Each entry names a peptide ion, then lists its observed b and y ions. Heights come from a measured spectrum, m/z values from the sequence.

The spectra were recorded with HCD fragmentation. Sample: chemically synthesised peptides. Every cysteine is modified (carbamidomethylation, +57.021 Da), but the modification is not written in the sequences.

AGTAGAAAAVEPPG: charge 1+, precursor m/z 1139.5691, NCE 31
173.092 41 y2
270.145 100 y3
429.209 26 b6
500.246 31 b7
571.283 58 b8
642.321 64 b9
741.389 27 b10
870.432 18 b11

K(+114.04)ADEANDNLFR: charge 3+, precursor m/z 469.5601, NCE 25
175.119 30 y1
215.108 2 b3++
218.139 4 y3++
275.161 2 y4++
279.630 8 b4++
314.182 17 b2
315.148 8 b5++
322.187 100 y2
332.674 3 y5++
372.170 9 b6++
389.696 8 y6++
425.214 3 y7++
429.209 26 b3
429.683 10 b7++
435.271 66 y3
486.704 3 b8++
543.247 5 b9++
549.314 63 y4
558.252 84 b4
629.289 71 b5
664.341 64 y5
743.332 18 b6
778.384 28 y6
849.421 3 y7
858.359 16 b7
972.402 11 b8

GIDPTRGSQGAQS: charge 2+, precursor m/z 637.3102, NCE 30
171.113 45 b2
234.108 53 y2
286.140 44 b3
485.241 18 b10++
494.744 45 y10++
520.760 31 b11++
584.789 19 b12++
912.453 20 b9
969.475 21 b10
988.481 55 y10
1040.512 100 b11
1103.508 30 y11

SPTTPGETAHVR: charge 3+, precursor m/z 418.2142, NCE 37
175.119 27 y1
185.092 34 b2
206.127 17 y3++
241.645 6 y4++
274.187 24 y2
286.140 3 b3
292.169 6 y5++
356.690 2 y6++
385.201 7 y7++
387.187 2 b4
411.246 36 y3
433.728 52 y8++
482.283 37 y4
484.251 2 y9++
583.331 50 y5
712.374 26 y6
769.395 100 y7
866.448 44 y8

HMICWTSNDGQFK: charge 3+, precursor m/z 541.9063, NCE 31
147.113 12 y1
269.107 59 b2
271.614 3 b4++
294.181 28 y2
364.654 6 b5++
382.191 44 b3
398.185 2 y7++
422.240 4 y3
448.709 1 y8++
479.261 43 y4
542.221 85 b4
594.288 35 y5
708.331 42 y6
728.301 26 b5
795.363 100 y7
829.348 4 b6
896.411 29 y8
916.380 2 b7
1082.490 2 y9

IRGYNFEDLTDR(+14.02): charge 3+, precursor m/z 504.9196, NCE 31
189.135 22 y1
259.650 3 y4++
270.192 2 b2
302.664 4 b5++
304.162 11 y2
376.198 5 b6++
405.209 54 y3
490.277 8 b4
518.293 36 y4
604.320 69 b5
633.320 100 y5
751.389 39 b6
762.363 27 y6
880.431 8 b7
909.431 2 y7
995.458 22 b8